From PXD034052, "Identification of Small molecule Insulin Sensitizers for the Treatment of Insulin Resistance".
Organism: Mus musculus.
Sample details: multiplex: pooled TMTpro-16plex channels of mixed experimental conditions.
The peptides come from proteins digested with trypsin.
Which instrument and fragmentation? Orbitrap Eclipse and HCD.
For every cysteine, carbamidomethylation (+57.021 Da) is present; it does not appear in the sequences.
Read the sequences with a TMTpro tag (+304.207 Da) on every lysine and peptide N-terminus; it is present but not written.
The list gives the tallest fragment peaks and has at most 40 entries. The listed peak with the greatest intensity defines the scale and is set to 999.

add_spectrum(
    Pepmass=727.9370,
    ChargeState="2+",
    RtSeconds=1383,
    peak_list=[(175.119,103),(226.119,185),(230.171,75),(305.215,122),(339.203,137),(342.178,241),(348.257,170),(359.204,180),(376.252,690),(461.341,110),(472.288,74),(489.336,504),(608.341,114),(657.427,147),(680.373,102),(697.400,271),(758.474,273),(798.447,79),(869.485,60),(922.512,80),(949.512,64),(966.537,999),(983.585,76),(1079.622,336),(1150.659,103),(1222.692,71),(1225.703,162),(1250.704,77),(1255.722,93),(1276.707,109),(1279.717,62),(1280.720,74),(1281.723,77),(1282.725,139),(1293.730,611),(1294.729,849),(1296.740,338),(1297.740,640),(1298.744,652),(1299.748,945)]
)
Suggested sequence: ALPATPQLPSR [99%]
Mods: only the fixed ones
Elemental formula: C59[13C]7H112N16[15N]2O18
Calculated mass: 1453.8578 Da
Explained intensity: 49%
Bonds covered: 8 of 10
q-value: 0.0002
Protein: WAS/WASL-interacting protein family member 1 (Wipf1, Q8K1I7)
Residues: 384-394
Order not fixed by the main ion series: P6-Q7, P9-S10
Peak labels: 175.119: y1, 359.204: y3, 472.288: y4, 697.400: y6, 798.447: y7, 869.485: y8, 966.537: y9, 1079.622: y10, 376.252: b1, 489.336: b2, 657.427: b4, 758.474: b5, 983.585: b7, 342.178: y3-NH3, 680.373: y6-NH3, 949.512: y9-NH3, 348.257: a1, 461.341: a2, 226.119: internal-PQ, 339.203: internal-PQL, 608.341: internal-PATPQL, 305.215: tag ion